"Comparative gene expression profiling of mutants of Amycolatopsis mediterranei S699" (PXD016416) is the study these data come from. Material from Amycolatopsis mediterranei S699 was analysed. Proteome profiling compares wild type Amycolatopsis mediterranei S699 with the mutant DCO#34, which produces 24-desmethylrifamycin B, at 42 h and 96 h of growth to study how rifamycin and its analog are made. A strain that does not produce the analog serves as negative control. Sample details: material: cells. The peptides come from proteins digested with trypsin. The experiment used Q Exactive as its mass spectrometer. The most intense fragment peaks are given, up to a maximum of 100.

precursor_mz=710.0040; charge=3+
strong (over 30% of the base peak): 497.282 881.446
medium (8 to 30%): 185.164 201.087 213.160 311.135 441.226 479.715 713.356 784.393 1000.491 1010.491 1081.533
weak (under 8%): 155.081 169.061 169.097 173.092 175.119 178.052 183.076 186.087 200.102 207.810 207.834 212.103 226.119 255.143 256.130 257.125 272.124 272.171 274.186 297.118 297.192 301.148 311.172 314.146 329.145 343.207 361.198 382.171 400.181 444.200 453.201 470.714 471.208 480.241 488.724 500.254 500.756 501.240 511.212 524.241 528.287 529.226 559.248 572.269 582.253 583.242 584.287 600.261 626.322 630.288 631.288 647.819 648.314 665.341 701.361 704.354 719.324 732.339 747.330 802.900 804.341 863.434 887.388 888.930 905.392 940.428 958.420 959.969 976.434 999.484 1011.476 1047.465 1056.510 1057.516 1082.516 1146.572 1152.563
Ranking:
1. EAQAEAFGTAAAEPASEPQPR [99%]
Formula: C90H138N26O34
Calculated monoisotopic mass: 2126.9869 Da
Mass error: +1.5 ppm
Share of listed intensity explained: 64%
Bond coverage: 17 of 20
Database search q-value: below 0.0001
Protein: YbaB/EbfC DNA-binding family protein (RAM_21080, A0A9R0NXX2)
Location: 118-138
Protein's organism: Amycolatopsis mediterranei
Order not fixed by the main ion series: E1-A2, G8-T9, P18-Q19
Annotated peaks:
- 169.097: PA internal
- 173.092: a2
- 175.119: y1
- 183.076: b2-18
- 200.102: AQ internal
- 201.087: b2
- 226.119: PQ internal
- 255.143: y2-17
- 256.130: PAS internal
- 272.124: AEA internal
- 272.171: y2
- 301.148: a3
- 311.135: b3-18
- 329.145: b3
- 382.171: b4-18
- 400.181: b4
- 441.226: y8^2
- 497.282: y4
- 511.212: b5-18
- 529.226: b5
- 572.269: a6
- 582.253: b6-18
- 600.261: b6
- 626.322: y5
- 713.356: y6
- 747.330: b7
- 784.393: y7
- 863.434: y8-18
- 881.446: y8
- 887.388: b9-18
- 905.392: b9
- 958.420: b10-18
- 976.434: b10
- 1010.491: y9
- 1047.465: b11
- 1081.533: y10
- 1152.563: y11